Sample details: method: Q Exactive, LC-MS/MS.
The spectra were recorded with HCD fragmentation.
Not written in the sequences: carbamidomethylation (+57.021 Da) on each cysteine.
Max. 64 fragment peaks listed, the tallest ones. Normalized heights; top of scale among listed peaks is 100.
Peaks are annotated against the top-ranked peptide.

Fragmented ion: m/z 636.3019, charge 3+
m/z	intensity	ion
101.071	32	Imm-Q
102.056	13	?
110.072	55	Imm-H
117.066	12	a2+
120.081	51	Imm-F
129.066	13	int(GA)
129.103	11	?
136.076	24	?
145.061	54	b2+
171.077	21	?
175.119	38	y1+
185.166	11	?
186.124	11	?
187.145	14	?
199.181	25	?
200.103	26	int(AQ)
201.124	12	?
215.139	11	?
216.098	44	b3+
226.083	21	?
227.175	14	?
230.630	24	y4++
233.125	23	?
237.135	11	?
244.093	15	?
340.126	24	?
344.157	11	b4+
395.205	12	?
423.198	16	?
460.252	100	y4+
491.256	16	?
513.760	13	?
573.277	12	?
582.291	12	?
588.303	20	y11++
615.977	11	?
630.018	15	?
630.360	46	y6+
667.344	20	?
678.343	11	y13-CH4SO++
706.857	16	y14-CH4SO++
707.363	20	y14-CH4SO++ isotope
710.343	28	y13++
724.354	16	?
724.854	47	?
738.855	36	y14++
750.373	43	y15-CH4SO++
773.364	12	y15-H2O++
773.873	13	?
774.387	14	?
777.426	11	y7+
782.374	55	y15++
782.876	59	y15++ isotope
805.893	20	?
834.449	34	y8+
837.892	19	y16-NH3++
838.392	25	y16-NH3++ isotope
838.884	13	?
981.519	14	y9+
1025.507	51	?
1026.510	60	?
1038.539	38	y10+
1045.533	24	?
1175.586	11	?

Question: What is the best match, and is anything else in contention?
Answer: SGAQSGPM[Oxidation]HGFGFGLPTSR
Chance of being right: 0.99

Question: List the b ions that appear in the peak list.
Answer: b2, b3 and b4.

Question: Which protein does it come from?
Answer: Branched-chain alpha-ketoacid dehydrogenase kinase (BCKDK, O14874), residues 356 to 374.

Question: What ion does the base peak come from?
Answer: The peak at m/z 460.252 is y4+: the last 4 residues (PTSR), charge 1+.